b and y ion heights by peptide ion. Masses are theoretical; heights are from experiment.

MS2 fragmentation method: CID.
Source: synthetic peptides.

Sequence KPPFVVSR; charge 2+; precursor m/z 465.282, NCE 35
226.155 = 5 (b_2), 352.708 = 5 (y_6 2+), 401.235 = 100 (y_7 2+), 607.356 = 2 (y_5), 704.409 = 24 (y_6)
801.462 = 10 (y_7)

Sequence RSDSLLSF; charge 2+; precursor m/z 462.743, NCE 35
166.086 = 40 (y_1), 244.140 = 2 (b_2), 253.118 = 68 (y_2), 336.687 = 1 (b_6 2+), 359.167 = 2 (b_3)
366.202 = 12 (y_3), 380.203 = 20 (b_7 2+), 446.199 = 6 (b_4), 479.286 = 2 (y_4), 559.283 = 11 (b_5)
672.367 = 100 (b_6), 681.345 = 1 (y_6), 759.400 = 73 (b_7)

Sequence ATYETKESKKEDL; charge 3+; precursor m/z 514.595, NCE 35
173.092 = 3 (b_2), 360.200 = 13 (y_6 2+), 465.198 = 2 (b_4), 488.769 = 3 (y_8 2+), 504.266 = 1 (y_4)
539.293 = 6 (y_9 2+), 603.814 = 9 (y_10 2+), 648.328 = 1 (b_11 2+), 685.346 = 100 (y_11 2+), 705.841 = 4 (b_12 2+)
719.393 = 1 (y_6), 735.870 = 15 (y_12 2+), 823.383 = 3 (b_7)

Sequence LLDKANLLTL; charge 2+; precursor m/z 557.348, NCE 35
227.175 = 10 (b_2), 233.150 = 39 (y_2), 328.192 = 3 (b_6 2+), 342.202 = 3 (b_3), 346.234 = 11 (y_3)
441.276 = 10 (b_8 2+), 444.263 = 2 (y_8 2+), 459.318 = 5 (y_4), 470.297 = 10 (b_4), 491.800 = 91 (b_9 2+)
500.806 = 2 (y_9 2+), 541.334 = 4 (b_5), 573.361 = 2 (y_5), 644.398 = 2 (y_6), 655.377 = 12 (b_6)
768.461 = 33 (b_7), 772.493 = 3 (y_7), 881.545 = 100 (b_8), 887.520 = 35 (y_8), 982.593 = 11 (b_9)
1000.604 = 2 (y_9)

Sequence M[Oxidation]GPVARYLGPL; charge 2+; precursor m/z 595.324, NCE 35
205.064 = 3 (b_2), 229.155 = 33 (y_2), 286.176 = 41 (y_3), 302.117 = 2 (b_3), 396.197 = 2 (b_7 2+)
399.260 = 9 (y_4), 401.185 = 10 (b_4), 444.769 = 3 (y_8 2+), 452.739 = 2 (b_8 2+), 472.222 = 15 (b_5)
481.250 = 6 (b_9 2+), 493.295 = 37 (y_9 2+), 521.806 = 7 (y_10 2+), 529.776 = 30 (b_10 2+), 562.324 = 10 (y_5)
628.324 = 9 (b_6), 718.425 = 31 (y_6), 789.462 = 37 (y_7), 791.387 = 57 (b_7), 888.530 = 4 (y_8)
904.471 = 100 (b_8), 961.492 = 58 (b_9), 985.583 = 16 (y_9), 1042.604 = 8 (y_10)

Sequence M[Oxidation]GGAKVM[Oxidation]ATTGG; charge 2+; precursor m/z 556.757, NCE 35
205.064 = 13 (b_2), 234.108 = 18 (y_3), 262.086 = 11 (b_3), 333.123 = 13 (b_4), 335.156 = 13 (y_4)
354.164 = 5 (b_7 2+), 389.683 = 18 (b_8 2+), 406.193 = 16 (y_5), 440.207 = 26 (b_9 2+), 454.729 = 8 (y_10 2+)
461.218 = 16 (b_5), 483.240 = 34 (y_11 2+), 490.731 = 100 (b_10 2+), 519.241 = 68 (b_11 2+), 652.297 = 8 (y_7)
707.321 = 34 (b_7), 778.359 = 32 (b_8), 780.392 = 29 (y_8), 851.429 = 13 (y_9), 879.406 = 63 (b_9)
908.451 = 13 (y_10), 980.454 = 8 (b_10)